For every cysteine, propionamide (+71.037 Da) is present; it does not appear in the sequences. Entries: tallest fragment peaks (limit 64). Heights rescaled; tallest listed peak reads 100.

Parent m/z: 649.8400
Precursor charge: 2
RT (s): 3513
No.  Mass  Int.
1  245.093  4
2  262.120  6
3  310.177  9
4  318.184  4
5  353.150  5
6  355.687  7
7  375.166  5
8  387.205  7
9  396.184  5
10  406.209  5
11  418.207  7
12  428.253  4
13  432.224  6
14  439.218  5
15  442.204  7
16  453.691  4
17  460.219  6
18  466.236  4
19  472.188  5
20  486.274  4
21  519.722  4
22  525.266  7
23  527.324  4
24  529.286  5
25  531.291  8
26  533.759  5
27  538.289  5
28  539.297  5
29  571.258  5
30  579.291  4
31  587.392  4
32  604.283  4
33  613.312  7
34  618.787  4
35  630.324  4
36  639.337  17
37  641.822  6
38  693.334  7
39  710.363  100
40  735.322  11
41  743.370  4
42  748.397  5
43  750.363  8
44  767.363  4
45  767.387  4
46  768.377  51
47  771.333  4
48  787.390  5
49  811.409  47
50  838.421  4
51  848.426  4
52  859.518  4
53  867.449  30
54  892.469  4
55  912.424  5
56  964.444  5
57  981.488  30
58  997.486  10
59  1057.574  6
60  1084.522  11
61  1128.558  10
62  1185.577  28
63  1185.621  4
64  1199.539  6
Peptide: IGFNVETVEYK (99%)
Modifications: none | Elemental formula: C60H91N13O19 | Error: +7.7 ppm | Matched intensity: 36% | Precursor neutral mass: 1297.665 Da | Specificity: one end was not made by the enzyme | Order taken from the database: Y10-K11
Fragment annotation: 310.177 [y2] | 318.184 [b3] | 418.207 [int(GFNV)] | 432.224 [b4] | 439.218 [y3] | 531.291 [b5] | 538.289 [y4] | 639.337 [y5] | 743.370 [b7-H2O] | 750.363 [y6-H2O] | 768.377 [y6] | 867.449 [y7] | 981.488 [y8] | 1128.558 [y9] | 1185.577 [y10]

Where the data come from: Source organism: Homo sapiens. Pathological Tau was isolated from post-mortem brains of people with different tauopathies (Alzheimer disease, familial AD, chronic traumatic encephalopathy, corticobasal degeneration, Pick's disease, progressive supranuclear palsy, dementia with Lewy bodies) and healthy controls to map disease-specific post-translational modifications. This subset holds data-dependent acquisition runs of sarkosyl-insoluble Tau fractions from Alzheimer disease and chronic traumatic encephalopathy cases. The sample: material: cerebral cortex; clinical group: chronic traumatic encephalopathy; extract: sarkosyl-insoluble fraction. Proteolysis: trypsin. Spectra from timsTOF Pro.